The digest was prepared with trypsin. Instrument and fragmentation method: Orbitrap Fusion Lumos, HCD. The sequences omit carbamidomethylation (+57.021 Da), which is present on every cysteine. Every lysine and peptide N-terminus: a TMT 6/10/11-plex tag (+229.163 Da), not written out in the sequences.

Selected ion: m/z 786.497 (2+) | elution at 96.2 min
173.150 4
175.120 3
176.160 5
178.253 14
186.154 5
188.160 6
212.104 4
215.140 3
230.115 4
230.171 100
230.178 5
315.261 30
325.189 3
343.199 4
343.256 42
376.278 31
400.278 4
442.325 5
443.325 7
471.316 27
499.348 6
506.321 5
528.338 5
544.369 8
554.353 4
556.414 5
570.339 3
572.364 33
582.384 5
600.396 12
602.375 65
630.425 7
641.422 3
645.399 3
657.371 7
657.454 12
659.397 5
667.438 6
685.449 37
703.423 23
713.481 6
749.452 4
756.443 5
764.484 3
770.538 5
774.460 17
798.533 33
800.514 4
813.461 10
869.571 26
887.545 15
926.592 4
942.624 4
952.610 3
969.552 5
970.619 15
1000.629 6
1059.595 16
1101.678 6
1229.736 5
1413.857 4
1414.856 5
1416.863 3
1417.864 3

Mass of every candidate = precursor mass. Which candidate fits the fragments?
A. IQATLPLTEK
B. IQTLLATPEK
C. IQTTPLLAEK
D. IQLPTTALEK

The answer is B. Match counts for b and y ions: 5 for A, 15 for B, 7 for C and 5 for D.

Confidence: 99%
Ion assignments:
m/z 212.104: internal QT-H2O
m/z 215.140: internal TL
m/z 230.115: internal QT
m/z 230.171: intact tag
m/z 315.261: a1
m/z 325.189: internal QTL-H2O
m/z 343.199: internal QTL
m/z 343.256: b1
m/z 376.278: y1
m/z 443.325: a2
m/z 471.316: b2
m/z 544.369: a3
m/z 554.353: b3-H2O
m/z 572.364: b3
m/z 602.375: y3
m/z 657.454: a4
m/z 667.438: b4-H2O
m/z 685.449: b4
m/z 703.423: y4
m/z 756.443: y5-H2O
m/z 770.538: a5
m/z 774.460: y5
m/z 798.533: b5
m/z 869.571: b6
m/z 887.545: y6
m/z 942.624: a7
m/z 952.610: b7-H2O
m/z 970.619: b7
m/z 1000.629: y7
m/z 1101.678: y8
m/z 1229.736: y9